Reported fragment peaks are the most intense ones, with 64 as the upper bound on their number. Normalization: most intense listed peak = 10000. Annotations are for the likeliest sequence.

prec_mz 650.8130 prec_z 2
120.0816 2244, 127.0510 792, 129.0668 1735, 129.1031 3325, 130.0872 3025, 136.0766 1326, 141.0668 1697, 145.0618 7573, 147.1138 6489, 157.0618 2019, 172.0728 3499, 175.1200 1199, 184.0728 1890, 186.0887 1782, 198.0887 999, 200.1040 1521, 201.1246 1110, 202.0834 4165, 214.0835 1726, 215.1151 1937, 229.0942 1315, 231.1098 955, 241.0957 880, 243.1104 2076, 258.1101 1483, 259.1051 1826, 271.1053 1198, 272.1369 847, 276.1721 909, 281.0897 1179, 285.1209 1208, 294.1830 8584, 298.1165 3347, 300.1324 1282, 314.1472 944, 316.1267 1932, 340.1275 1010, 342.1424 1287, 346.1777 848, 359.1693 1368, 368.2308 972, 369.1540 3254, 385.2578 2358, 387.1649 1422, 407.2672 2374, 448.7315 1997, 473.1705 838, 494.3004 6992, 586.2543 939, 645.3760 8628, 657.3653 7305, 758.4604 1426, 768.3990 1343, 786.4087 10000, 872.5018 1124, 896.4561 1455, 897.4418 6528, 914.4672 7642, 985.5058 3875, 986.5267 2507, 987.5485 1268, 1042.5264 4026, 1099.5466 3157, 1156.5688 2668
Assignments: y_1 = 147.11; y_2 = 294.18; y_3 = 407.27; y_4 = 494.30; y_5 = 657.37; y_6 = 786.41; y_7 = 914.47; y_8 = 985.51; y_9 = 1042.53; y_10 = 1099.55; y_11 = 1156.57; b_2 = 145.06; b_3 = 202.08; b_4 = 259.11; b_5 = 316.13; b_6 = 387.16; y_1-H2O = 129.10; y_1-NH3 = 130.09; y_2-H2O = 276.17; y_6-H2O = 768.40; y_7-H2O = 896.46; y_7-NH3 = 897.44; y_7-H2O²⁺ = 448.73; b_2-H2O = 127.05; b_3-H2O = 184.07; b_4-H2O = 241.10; b_5-H2O = 298.12; b_6-H2O = 369.15; a_4 = 231.11; a_6 = 359.17; int GA = 129.07; int GGG = 172.07; int GGA = 186.09; int AQ = 200.10; int SL = 201.12; int GGGG = 229.09; int GGGA = 243.11; int QE = 258.11; int GGAQ = 314.15; imm F = 120.08; imm Y = 136.08
Candidate: SGGGGAQEYSLFK 99%
Mods: none; Molecular formula: C57H85N15O20; Matched intensity: 77%; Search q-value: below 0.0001; Protein match: Ankyrin repeat domain-containing protein 17 isoform X1 (LOC113496677, A0A7E5VUF2); Observed mass: 1299.611 Da; Stretches of unproven order: S1-G2

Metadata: Sampled organism(s): Trichoplusia ni. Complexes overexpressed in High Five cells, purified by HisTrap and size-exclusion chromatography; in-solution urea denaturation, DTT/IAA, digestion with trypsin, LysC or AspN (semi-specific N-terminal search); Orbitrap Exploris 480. Sample details: strain: High Five cells; material: purified recombinant human UBR4/KCMF1/CALM1 complex with copurified insect proteins; extract: HisTrap affinity and size-exclusion purification. Digested with trypsin. How were the spectra acquired? On Orbitrap Exploris 480, using HCD.